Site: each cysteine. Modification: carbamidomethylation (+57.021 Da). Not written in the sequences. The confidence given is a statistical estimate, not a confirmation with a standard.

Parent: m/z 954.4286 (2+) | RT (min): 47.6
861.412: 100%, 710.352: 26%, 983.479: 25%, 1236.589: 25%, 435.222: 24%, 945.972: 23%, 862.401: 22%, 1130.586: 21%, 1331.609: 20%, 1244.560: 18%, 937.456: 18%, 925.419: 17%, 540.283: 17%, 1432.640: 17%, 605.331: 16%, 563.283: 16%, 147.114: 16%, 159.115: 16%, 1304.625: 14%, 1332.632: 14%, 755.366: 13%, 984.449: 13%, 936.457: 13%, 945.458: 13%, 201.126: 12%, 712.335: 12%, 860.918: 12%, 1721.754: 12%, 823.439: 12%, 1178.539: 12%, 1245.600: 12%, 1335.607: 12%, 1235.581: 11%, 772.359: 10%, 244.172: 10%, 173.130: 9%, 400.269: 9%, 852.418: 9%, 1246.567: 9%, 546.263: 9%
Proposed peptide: VTDCTSNFCLFQSNSK, probability 99%
Elemental formula: C79H122N22O29S2; Calculated mass: 1906.8189 Da; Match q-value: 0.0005; Protein's organism: Bos taurus; Measured neutral mass: 1906.843 Da; Specificity: one end was not made by the enzyme; Order taken from the database: V1-T2, D3-C4, N7-F8, S13-S15
Matched peaks: 147.11 [y1]; 435.22 [y4]; 563.28 [y5]; 710.35 [y6]; 823.44 [y7]; 983.48 [y8]; 1244.56 [y10]; 1331.61 [y11]; 1432.64 [y12]; 201.13 [b2]; 546.26 [y5-NH3]; 173.13 [a2]

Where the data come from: The sample is from Homo sapiens. Sample details: strain: HK-2; material: cells. Protease for the digest: trypsin. MS instrument: Q Exactive | fragmentation: HCD.